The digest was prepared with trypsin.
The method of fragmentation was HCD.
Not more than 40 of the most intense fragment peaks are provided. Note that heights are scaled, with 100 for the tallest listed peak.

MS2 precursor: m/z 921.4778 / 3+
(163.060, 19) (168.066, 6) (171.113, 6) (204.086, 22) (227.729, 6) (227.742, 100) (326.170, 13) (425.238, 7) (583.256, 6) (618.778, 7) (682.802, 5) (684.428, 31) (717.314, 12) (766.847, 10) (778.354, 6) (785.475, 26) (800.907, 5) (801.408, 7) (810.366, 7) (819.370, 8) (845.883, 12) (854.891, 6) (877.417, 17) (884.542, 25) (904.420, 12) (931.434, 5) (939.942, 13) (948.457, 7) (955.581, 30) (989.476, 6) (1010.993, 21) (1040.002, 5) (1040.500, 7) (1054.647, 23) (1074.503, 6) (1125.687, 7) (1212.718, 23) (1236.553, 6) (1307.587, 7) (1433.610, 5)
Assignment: ASFTHSFVAGC[Carbamidomethyl]AAGSVSAVAVTPLDVLK
Certainty: very high
Molecular formula: C123H196N32O38S
Precursor mass error: +0.2 ppm
Bond coverage: 14 of 27
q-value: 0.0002
Stretches of unproven order: A1-F7, G10-C11, S15-V16, P23-K28
Peak assignments: {"y6": 684.428, "y9": 955.581, "y7": 785.475, "y8": 884.542, "y10": 1054.647, "y12": 1212.718, "b8": 877.417, "int. PLD": 326.170, "b20²⁺": 939.942, "b19²⁺": 904.420, "b15-H2O²⁺": 717.314, "b18-H2O²⁺": 845.883, "b16-H2O²⁺": 766.847, "b17²⁺": 819.370, "b9": 948.457, "b22²⁺ 13C": 1040.500, "int. PLDV": 425.238, "y11": 1125.687, "b12²⁺": 618.778, "b13": 1307.587, "b17-H2O²⁺": 810.366, "b12": 1236.553, "b11²⁺": 583.256, "b21²⁺": 989.476, "b18²⁺": 854.891, "int. VA": 171.113, "b7": 778.354, "b14²⁺": 682.802, "b15-H2O": 1433.610, "b22²⁺": 1040.002}